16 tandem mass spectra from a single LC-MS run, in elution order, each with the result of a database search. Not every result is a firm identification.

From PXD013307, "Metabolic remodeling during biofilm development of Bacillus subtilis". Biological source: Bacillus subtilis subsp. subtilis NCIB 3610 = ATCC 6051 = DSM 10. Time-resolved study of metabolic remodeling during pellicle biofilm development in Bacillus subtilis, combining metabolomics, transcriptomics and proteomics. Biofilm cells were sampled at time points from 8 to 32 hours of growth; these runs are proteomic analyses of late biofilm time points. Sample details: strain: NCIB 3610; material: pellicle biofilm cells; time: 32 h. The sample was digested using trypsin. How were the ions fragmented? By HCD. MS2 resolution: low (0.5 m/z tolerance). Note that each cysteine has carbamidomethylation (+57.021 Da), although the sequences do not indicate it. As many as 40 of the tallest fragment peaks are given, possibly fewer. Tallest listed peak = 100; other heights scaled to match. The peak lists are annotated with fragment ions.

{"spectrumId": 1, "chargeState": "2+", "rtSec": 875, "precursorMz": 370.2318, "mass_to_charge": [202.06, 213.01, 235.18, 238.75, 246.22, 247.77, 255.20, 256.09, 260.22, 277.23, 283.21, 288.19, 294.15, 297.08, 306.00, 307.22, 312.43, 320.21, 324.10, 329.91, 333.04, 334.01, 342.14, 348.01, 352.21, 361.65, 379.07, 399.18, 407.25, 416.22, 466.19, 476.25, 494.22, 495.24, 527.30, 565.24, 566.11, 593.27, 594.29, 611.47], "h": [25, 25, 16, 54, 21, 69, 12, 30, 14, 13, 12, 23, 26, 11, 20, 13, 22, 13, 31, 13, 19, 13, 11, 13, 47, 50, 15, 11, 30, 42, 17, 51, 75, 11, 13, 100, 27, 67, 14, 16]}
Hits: no confident match
Measured neutral mass: 738.449 Da

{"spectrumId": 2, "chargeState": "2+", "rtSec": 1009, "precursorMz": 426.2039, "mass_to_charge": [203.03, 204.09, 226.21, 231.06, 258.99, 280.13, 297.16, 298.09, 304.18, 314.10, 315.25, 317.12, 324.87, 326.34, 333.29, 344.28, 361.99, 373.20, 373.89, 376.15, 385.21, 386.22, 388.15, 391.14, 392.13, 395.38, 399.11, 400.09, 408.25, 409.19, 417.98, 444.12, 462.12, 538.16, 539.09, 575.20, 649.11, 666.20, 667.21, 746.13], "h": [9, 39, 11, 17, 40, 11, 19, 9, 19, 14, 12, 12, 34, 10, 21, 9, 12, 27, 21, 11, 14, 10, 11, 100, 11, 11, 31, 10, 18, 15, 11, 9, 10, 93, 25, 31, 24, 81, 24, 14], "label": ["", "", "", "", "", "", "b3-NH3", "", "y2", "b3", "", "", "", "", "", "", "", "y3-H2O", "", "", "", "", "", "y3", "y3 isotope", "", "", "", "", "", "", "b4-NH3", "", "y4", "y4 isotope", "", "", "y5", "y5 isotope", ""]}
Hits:
#1 ANQFSER [0.80]
#2 anything else [0.20]
Measured neutral mass: 850.393 Da

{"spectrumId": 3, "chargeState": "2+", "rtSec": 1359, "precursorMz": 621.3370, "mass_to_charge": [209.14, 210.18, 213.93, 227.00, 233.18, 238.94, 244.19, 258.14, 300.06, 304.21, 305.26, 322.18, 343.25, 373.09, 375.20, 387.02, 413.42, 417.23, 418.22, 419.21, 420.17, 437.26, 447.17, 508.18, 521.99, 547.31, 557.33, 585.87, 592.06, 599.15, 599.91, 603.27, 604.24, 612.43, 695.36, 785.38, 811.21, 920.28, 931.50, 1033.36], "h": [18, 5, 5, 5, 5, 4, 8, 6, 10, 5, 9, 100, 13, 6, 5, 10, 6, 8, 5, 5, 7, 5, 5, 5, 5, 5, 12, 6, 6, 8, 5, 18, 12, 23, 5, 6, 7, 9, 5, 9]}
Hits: unassigned
Measured neutral mass: 1240.659 Da

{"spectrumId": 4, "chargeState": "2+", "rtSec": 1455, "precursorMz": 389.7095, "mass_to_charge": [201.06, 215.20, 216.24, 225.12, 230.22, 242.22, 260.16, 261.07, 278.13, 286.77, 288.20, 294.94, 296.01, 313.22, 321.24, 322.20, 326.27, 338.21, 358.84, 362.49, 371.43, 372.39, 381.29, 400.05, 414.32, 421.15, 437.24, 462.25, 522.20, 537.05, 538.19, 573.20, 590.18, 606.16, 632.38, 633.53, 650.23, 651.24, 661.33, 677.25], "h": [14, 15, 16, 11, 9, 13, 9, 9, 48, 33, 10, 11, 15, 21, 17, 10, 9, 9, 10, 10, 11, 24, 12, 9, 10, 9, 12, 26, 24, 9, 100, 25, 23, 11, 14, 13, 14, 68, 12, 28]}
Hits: unassigned
Measured neutral mass: 777.404 Da

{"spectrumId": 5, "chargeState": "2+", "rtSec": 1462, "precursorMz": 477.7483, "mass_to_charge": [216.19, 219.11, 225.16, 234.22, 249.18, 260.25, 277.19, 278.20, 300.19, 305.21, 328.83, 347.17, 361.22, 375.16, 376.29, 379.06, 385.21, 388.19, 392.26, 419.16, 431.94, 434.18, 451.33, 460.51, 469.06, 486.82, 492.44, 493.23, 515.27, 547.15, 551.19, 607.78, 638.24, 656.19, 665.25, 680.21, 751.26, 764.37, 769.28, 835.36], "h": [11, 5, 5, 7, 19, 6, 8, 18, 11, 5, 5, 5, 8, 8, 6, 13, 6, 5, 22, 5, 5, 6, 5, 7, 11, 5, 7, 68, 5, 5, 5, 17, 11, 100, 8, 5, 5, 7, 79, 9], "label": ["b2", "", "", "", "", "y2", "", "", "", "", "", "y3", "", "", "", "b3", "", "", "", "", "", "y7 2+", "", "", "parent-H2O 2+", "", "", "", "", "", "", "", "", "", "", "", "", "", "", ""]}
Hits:
#1 SKYDNSLK [0.65]
#2 anything else [0.35]
Measured neutral mass: 953.482 Da

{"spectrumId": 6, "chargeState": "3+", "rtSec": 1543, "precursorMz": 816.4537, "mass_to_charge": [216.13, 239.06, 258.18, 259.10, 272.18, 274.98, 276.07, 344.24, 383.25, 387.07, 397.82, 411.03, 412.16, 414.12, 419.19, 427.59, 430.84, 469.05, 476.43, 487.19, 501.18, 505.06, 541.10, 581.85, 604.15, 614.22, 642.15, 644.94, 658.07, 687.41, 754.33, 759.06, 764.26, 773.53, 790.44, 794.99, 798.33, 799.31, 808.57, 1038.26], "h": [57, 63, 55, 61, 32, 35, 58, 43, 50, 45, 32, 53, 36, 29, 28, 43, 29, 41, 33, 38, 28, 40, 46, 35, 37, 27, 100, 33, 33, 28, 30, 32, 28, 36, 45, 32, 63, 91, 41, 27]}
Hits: unknown
Measured neutral mass: 2446.339 Da

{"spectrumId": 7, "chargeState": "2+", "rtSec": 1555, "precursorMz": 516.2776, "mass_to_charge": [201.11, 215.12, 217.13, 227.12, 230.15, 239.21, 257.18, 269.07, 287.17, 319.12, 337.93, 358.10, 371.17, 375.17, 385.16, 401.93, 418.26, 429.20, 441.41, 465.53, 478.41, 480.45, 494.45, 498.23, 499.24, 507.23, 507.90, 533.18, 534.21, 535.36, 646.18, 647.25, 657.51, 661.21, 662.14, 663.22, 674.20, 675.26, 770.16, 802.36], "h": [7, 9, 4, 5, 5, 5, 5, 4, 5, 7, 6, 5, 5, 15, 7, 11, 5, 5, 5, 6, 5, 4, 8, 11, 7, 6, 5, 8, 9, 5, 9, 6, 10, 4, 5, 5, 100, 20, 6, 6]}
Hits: unassigned
Measured neutral mass: 1030.541 Da

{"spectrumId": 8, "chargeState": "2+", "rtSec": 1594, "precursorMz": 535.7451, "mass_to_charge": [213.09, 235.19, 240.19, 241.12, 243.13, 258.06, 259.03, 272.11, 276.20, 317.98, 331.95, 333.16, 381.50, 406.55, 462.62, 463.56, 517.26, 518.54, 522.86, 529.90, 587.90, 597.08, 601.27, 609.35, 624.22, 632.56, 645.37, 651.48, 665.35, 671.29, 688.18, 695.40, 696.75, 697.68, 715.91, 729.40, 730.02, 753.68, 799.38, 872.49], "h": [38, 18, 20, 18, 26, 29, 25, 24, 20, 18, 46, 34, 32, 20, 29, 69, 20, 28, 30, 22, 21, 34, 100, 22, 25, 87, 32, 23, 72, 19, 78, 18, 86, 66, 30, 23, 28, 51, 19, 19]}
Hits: unassigned
Measured neutral mass: 1069.476 Da

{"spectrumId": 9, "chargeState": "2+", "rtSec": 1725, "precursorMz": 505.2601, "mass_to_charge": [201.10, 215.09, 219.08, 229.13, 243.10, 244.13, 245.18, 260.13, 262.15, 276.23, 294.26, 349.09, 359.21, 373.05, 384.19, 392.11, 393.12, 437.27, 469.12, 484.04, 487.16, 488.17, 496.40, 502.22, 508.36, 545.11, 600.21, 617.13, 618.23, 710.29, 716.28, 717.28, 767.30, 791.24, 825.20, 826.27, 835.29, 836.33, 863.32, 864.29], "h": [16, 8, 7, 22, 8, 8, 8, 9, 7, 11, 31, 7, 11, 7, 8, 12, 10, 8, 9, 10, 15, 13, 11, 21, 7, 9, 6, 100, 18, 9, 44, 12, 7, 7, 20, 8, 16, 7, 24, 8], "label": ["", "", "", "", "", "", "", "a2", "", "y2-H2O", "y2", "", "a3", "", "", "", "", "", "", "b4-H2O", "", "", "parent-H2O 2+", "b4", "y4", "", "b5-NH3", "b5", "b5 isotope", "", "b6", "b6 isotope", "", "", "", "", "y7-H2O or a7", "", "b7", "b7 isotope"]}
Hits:
#1 RMVDDVFK [0.75]
#2 anything else [0.25]
Measured neutral mass: 1008.506 Da

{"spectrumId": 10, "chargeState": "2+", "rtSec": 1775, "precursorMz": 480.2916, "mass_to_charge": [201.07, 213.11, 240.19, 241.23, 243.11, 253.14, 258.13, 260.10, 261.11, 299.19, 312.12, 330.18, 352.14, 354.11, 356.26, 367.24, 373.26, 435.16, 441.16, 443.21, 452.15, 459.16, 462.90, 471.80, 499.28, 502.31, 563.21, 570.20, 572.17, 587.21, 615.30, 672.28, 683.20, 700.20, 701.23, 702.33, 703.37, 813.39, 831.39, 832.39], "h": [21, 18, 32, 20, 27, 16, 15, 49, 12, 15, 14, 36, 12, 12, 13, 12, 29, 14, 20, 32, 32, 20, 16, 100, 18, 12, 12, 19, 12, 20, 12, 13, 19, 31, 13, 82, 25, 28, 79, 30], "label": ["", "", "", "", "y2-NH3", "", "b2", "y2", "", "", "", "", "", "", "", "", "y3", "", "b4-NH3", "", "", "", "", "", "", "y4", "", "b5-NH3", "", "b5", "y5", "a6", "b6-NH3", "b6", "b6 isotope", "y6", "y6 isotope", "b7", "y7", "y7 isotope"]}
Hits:
#1 KESLELLK [0.98]
Bond coverage: 7 of 7
Measured neutral mass: 958.569 Da

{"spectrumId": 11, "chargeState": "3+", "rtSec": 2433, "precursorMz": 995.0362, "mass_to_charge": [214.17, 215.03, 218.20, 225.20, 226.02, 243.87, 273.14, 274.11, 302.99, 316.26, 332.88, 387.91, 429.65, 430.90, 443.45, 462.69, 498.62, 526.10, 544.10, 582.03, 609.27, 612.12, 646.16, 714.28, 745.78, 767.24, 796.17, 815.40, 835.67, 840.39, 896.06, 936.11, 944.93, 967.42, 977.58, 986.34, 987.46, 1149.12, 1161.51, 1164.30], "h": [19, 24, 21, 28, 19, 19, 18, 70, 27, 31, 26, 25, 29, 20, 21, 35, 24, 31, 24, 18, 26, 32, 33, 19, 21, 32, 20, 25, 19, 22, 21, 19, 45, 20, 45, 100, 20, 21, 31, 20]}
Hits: none found
Measured neutral mass: 2982.087 Da

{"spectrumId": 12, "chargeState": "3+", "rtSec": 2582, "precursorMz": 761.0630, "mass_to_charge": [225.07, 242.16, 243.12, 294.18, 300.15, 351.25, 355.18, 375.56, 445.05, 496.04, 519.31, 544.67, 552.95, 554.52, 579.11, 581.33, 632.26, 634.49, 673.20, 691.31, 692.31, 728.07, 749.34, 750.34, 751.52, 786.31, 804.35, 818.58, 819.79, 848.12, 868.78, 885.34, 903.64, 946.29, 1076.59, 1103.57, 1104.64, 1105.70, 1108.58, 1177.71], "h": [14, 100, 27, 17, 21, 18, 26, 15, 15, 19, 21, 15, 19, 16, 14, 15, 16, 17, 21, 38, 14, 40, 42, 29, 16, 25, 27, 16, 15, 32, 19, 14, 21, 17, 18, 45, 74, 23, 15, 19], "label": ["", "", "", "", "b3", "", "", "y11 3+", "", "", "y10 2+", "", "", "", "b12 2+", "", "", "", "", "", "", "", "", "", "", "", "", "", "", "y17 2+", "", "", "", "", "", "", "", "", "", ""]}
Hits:
#1 AVETSVGELDGVSAVHVNLEAGK [0.40]
#2 anything else [0.60]
Measured neutral mass: 2280.167 Da

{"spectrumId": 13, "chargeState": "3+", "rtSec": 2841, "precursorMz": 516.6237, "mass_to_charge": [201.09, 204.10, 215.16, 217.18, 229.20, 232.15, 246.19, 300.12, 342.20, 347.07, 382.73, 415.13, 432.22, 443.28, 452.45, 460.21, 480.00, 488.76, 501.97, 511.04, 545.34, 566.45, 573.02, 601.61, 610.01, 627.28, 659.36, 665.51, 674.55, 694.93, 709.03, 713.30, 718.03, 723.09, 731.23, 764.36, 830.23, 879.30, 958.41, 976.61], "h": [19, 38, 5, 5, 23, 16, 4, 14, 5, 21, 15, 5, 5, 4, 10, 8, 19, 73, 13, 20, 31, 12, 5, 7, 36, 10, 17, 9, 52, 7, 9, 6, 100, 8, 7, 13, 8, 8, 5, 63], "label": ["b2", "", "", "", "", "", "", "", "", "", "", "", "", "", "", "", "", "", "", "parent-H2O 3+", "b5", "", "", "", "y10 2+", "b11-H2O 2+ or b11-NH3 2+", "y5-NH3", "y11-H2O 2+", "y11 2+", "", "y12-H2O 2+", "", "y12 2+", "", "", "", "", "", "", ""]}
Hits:
#1 LSKESLDVLERMK [0.50]
#2 anything else [0.50]
Measured neutral mass: 1546.849 Da

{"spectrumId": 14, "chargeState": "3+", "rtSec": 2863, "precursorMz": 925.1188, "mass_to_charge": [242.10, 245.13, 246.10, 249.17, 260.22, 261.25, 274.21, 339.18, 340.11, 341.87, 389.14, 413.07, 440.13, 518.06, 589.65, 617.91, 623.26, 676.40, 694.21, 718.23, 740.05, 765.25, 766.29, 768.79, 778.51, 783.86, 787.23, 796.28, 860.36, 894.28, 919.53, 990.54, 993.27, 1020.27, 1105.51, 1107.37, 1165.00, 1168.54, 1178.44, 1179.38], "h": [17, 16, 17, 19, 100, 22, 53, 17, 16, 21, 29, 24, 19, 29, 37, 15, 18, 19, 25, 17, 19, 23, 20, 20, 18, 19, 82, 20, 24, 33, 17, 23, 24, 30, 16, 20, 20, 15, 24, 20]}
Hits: no reliable match
Measured neutral mass: 2772.335 Da

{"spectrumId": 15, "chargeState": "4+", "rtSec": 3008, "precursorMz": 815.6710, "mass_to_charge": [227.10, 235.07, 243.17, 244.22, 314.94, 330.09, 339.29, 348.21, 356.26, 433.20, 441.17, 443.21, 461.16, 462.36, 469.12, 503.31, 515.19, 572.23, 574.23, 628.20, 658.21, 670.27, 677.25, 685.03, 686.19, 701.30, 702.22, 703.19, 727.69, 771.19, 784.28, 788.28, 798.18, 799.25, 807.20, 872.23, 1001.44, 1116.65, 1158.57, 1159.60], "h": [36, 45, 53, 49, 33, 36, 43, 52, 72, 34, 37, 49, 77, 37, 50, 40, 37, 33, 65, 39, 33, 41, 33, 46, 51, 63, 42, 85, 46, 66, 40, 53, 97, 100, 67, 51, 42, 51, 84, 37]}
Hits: none found
Measured neutral mass: 3258.655 Da

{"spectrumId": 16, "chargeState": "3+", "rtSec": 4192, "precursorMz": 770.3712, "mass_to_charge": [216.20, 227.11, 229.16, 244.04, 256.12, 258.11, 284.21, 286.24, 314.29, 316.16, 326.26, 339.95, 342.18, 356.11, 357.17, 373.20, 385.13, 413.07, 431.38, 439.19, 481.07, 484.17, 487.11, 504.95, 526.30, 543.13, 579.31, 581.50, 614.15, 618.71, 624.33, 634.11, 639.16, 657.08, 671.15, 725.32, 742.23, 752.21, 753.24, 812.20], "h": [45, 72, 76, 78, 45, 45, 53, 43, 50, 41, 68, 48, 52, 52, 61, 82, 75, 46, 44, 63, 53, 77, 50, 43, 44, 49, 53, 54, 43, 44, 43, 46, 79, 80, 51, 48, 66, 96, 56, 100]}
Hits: unknown
Measured neutral mass: 2308.092 Da